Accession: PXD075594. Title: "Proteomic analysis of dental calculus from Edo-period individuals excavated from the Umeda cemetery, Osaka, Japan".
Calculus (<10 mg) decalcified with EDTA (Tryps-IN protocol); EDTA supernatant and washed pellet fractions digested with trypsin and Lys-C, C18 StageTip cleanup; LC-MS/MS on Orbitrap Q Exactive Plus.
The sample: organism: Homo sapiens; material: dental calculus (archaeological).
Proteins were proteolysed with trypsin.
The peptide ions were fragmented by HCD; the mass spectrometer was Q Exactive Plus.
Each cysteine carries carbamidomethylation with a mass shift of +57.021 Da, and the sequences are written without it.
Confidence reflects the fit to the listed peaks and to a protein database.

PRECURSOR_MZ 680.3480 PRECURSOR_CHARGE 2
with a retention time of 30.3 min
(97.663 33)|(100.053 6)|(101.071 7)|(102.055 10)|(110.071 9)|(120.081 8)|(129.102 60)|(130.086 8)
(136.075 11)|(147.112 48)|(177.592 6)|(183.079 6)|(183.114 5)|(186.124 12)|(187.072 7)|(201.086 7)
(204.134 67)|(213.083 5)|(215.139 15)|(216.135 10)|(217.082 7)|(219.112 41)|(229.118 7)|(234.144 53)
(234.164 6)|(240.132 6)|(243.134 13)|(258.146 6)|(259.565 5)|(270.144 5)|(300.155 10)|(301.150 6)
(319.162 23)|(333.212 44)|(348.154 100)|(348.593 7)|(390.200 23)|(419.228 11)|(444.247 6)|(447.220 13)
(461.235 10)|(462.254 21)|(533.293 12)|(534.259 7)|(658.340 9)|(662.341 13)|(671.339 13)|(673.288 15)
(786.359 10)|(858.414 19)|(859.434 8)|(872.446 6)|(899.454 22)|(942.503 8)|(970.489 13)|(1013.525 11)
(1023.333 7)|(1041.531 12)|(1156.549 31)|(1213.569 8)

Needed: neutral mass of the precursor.
1358.681 Da, obtained as 2 × (m/z − 1.00728).

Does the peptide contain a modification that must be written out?
Yes, the peptide carries deamidation on N11.

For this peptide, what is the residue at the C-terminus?
Lysine (K)

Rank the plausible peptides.
GQERSDLLAAN(+0.98)GK
ID confidence: 99%

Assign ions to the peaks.
101.07 -> immonium Q, 102.06 -> immonium E, 129.10 -> y1-H2O, 130.09 -> y1-NH3, 147.11 -> y1, 186.12 -> y2-H2O, 204.13 -> y2, 301.15 -> y3-H2O, 319.16 -> y3, 390.20 -> y4, 461.24 -> y5, 671.34 -> parent-H2O++, 673.29 -> b6, 786.36 -> b7, 872.45 -> y9-NH3, 899.45 -> b8, 942.50 -> a9, 970.49 -> b9, 1041.53 -> b10, 1156.55 -> b11, 1213.57 -> b12

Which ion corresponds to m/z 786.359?
The ion b7 accounts for m/z 786.359: the first 7 residues (GQERSDL), charge 1+.